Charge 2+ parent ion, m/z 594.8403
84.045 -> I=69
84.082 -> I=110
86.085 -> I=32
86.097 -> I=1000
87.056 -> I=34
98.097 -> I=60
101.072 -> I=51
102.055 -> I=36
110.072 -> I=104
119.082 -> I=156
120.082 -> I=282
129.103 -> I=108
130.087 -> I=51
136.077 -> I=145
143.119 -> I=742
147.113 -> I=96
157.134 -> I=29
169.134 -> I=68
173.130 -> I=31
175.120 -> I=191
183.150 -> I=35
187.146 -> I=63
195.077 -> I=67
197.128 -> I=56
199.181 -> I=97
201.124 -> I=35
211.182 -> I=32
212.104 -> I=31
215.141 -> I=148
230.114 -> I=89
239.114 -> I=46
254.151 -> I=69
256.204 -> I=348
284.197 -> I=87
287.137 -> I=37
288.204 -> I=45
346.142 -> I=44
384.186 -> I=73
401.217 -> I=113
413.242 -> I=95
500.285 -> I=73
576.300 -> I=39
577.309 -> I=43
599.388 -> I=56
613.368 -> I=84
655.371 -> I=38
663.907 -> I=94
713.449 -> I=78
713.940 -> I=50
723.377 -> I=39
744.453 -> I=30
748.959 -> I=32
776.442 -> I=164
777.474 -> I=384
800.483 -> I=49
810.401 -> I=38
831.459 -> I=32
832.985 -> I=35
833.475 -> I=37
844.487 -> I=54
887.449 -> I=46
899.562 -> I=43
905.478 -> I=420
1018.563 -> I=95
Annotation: imm. E-H2O 84.045 | imm. L/I 86.097 | imm. E 102.055 | imm. Y 136.077 | a1+ 143.119 | internal VP-CO 169.134 | y1+ 175.120 | internal VP 197.128 | a2+ 256.204 | b2+ 284.197 | y2-NH3+ 287.137 | y3-NH3+ 384.186 | y3+ 401.217 | b3+ 413.242 | y4+ 500.285 | y5+ 613.368 | y6+ 776.442 | y7+ 905.478 | y8+ 1018.563
Suggested sequence: (+57.02)-IIEYLVPER 85%
PTMs: carbamidomethylation on the N-terminus
Molecular formula: C55H89N13O16
Monoisotopic mass: 1187.6550 Da
Mass error: +9.3 ppm
Matched intensity: 55%
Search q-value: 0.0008
Protein match: Formimidoyltransferase-cyclodeaminase (FTCD, O95954)
Organism: Homo sapiens
Neutral mass: 1187.666 Da
Order not fixed by the main ion series: P7-E8

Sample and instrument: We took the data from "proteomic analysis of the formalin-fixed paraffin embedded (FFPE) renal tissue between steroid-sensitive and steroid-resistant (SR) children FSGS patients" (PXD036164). Source organism: Homo sapiens. Sample conditions: material: kidney biopsy, formalin-fixed paraffin-embedded; clinical group: focal segmental glomerulosclerosis (children). Digestion: trypsin. The mass spectrometer used was Q Exactive HF, with HCD as the fragmentation method.